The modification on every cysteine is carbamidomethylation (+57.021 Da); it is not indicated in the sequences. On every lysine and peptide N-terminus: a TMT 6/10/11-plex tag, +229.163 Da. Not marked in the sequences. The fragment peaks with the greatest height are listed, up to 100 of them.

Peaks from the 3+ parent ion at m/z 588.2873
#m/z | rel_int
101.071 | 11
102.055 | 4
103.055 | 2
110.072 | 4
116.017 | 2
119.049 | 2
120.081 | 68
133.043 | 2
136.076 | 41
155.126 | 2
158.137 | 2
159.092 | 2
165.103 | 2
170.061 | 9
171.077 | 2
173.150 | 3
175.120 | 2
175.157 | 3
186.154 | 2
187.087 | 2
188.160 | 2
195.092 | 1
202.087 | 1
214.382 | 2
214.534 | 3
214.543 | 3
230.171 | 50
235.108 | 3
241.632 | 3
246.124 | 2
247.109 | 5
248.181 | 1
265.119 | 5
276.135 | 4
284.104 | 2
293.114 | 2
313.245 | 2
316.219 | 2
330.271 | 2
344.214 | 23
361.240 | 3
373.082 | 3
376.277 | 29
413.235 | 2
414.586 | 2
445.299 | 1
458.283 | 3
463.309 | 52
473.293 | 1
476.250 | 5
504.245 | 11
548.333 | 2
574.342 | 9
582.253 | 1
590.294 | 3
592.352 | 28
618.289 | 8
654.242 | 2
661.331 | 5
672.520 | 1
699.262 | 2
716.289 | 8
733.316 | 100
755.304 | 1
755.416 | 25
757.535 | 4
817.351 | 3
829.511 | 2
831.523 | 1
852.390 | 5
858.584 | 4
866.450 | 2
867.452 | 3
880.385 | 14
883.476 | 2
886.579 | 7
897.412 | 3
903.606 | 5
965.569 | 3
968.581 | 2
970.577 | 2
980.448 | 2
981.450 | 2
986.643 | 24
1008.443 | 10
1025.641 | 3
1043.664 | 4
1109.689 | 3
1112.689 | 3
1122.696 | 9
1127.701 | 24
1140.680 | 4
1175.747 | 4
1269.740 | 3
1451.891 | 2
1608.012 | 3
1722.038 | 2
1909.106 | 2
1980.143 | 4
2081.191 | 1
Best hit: NCNDFQYESK
Assignment confidence: 99%
PTMs: only the fixed ones
Molecular formula: C70[13C]8H117N17[15N]2O25S
Theoretical neutral mass: 1761.8398 Da
Mass error: +0.2 ppm
Share of listed intensity explained: 69%
Backbone bonds with an ion: 9 of 9
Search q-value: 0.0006
From protein: 14-3-3 protein eta (YWHAH, Q04917)
Organism: Homo sapiens
Measured neutral mass: 1761.840 Da
Order taken from the database: none
Interpreted peaks: 376.277: y1, 463.309: y2, 592.352: y3, 755.416: y4, 883.476: y5, 344.214: b1, 504.245: b2, 618.289: b3, 733.316: b4, 880.385: b5, 1008.443: b6, 445.299: y2-H2O, 574.342: y3-H2O, 866.450: y5-NH3, 716.289: b4-NH3, 316.219: a1, 476.250: a2, 590.294: a3, 852.390: a5, 980.448: a6, 265.119: int YE-CO, 276.135: int FQ, 293.114: int YE, 101.071: immonium Q, 102.055: immonium E, 120.081: immonium F, 133.043: immonium C(cam), 136.076: immonium Y, 230.171: whole tag, 981.450: a6 13C

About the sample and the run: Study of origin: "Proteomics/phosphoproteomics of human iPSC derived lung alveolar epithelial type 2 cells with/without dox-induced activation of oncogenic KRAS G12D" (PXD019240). The sample was sourced from Homo sapiens. Recorded for this sample: strain: iPSC line with NKX2-1 GFP and SFTPC tdTomato reporters; material: iPSC-derived alveolar epithelial type 2 cells; genotype: doxycycline-inducible KRAS G12D in AAVS1; extract: whole proteome; tmt mix: doxycycline vs vehicle. The digestion used trypsin. Acquired on Q Exactive HF-X. Where isotope peaks gave a fragment's charge, it was converted to its singly charged m/z.